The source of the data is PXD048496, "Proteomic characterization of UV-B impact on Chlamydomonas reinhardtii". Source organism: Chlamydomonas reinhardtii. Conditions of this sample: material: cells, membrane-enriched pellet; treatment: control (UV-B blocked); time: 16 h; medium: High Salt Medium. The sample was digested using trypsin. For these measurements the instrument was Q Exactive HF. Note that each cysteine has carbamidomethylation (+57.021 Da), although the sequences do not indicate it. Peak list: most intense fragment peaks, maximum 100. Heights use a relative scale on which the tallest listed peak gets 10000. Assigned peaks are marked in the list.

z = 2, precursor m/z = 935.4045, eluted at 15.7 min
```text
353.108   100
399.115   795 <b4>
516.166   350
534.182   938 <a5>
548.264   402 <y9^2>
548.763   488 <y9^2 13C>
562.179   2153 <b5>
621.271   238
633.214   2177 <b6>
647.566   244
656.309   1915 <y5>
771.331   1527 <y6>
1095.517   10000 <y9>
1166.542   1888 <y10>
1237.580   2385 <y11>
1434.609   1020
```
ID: [Gln->pyro-Glu]-QGDDYAAAPNIDHSQER
Assignment confidence: 0.90
Modified residues: cyclisation to pyroglutamate on the N-terminus
Chemical formula: C77H112N24O31
Intensity explained: 93%
Bonds covered: 7 of 16
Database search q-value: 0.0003
Protein: Alpha-amylase (CHLRE_08g362450v5, A0A2K3DGK5)
Protein's organism: Chlamydomonas reinhardtii
Observed mass: 1868.794 Da
Order not shown by the fragments: Q1-D4, P9-I11, H13-R17